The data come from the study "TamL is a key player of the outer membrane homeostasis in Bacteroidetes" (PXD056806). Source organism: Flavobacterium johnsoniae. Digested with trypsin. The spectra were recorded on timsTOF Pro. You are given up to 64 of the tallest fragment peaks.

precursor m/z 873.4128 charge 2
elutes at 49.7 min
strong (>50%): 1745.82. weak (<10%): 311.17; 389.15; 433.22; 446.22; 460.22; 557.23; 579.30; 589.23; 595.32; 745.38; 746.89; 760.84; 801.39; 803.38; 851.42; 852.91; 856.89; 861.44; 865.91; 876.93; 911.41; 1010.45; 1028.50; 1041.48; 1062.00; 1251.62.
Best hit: FYYDIVAERENNGR (prob. 90%)
Mods: none | Theoretical neutral mass: 1744.8169 Da | Error: -3.3 ppm | Bonds covered: 4 of 13 | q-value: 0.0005 | Source protein: oxoglutarate dehydrogenase (succinyl-transferring) (SAMN05444388_101694, A0A1M6QCM0) | Protein positions: 817-830 | Observed mass: 1744.811 Da
Peak annotations:
460.22 → y4+
579.30 → y10++
589.23 → b4+
745.38 → y6+
801.39 → b6+
1745.82 → parent+